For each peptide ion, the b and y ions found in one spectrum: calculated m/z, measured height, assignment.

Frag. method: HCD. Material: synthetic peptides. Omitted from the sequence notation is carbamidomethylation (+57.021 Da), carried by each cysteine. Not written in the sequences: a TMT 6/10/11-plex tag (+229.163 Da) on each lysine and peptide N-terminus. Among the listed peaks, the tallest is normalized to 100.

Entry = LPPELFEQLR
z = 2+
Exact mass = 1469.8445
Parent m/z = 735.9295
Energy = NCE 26
175.1190:5 (y1)
343.2543:93 (b1)
416.2616:6 (y3)
440.3070:3 (b2)
516.2797:2 (y8++)
564.8060:51 (y9++)
666.4024:4 (b4)
779.4865:3 (b5)
805.4567:5 (y6)
926.5549:2 (b6)
1031.5520:6 (y8)
1055.5974:6 (b7)
1128.6047:100 (y9)
1183.6560:2 (b8)
1296.7401:2 (b9)

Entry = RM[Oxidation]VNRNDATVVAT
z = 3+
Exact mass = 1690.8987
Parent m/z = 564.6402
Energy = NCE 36
120.0655:56 (y1)
191.1026:33 (y2)
290.1711:2 (y3)
386.2713:3 (b1)
451.7632:1 (b5++)
566.2982:22 (b7++)
601.8167:5 (b8++)
652.3406:55 (b9++)
701.8748:100 (b10++)
746.4181:3 (b4)
751.4090:48 (b11++)
786.9276:12 (b12++)

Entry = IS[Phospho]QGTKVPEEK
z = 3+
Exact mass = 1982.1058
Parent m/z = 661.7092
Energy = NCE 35
343.2543:31 (b1)
366.2105:5 (y4++)
376.2757:35 (y1)
505.3183:21 (y2)
510.2526:4 (b2)
577.3228:10 (b6++)
594.3737:9 (y6++)
626.8570:20 (b7++)
634.3609:11 (y3)
644.8975:7 (y7++)
673.4082:16 (y8++)
731.4137:100 (y4)
737.4375:15 (y9++)
830.4821:13 (y5)

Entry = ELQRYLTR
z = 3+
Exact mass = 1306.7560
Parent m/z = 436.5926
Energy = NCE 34
175.1190:100 (y1)
195.1290:3 (y3++)
276.1666:40 (y2)
276.6606:8 (y4++)
354.7112:10 (y5++)
359.2128:68 (b1)
378.7319:76 (b4++)
389.2507:58 (y3)
418.7405:9 (y6++)
460.2636:30 (b5++)
472.2969:67 (b2)
475.2825:61 (y7++)
516.8056:39 (b6++)
552.3140:65 (y4)
567.3295:37 (b7++)
600.3555:15 (b3)
949.5578:1 (y7)

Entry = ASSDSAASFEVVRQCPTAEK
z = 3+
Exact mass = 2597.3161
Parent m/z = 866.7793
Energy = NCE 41
301.2073:57 (b1)
376.2757:81 (y1)
388.2393:28 (b2)
475.2714:18 (b3)
505.3183:38 (y2)
576.3555:35 (y3)
590.2983:100 (b4)
677.3303:28 (b5)
708.8951:13 (y10++)
748.3675:45 (b6)
774.4559:63 (y5)
819.4046:50 (b7)
906.4366:33 (b8)
934.4865:21 (y6)
1005.0198:20 (y16++)
1062.5452:11 (y7)
1182.5476:33 (b10)

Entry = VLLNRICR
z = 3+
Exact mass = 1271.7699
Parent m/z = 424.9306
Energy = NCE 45
175.1190:80 (y1)
302.6710:1 (y4++)
329.2386:100 (b1)
335.1496:30 (y2)
413.2790:4 (b5++)
416.2345:3 (y6++)
442.3227:55 (b2)
448.2337:20 (y3)
472.7766:3 (y7++)
555.4067:10 (b3)
669.4497:6 (b4)
831.4618:1 (y6)

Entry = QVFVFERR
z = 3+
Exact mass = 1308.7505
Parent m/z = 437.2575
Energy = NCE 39
120.0811:100 (immonium F)
166.1137:35 (y2++)
175.1190:59 (y1)
230.6350:2 (y3++)
304.1692:10 (y4++)
331.2201:9 (y2)
353.7034:5 (y5++)
358.2288:86 (b1)
427.2376:7 (y6++)
457.2972:99 (b2)
460.2627:5 (y3)
476.7718:9 (y7++)
568.3267:4 (b7++)
604.3656:42 (b3)
607.3311:11 (y4)
703.4340:11 (b4)
706.3995:5 (y5)
850.5024:2 (b5)
853.4679:3 (y6)
952.5363:3 (y7)
979.5450:2 (b6)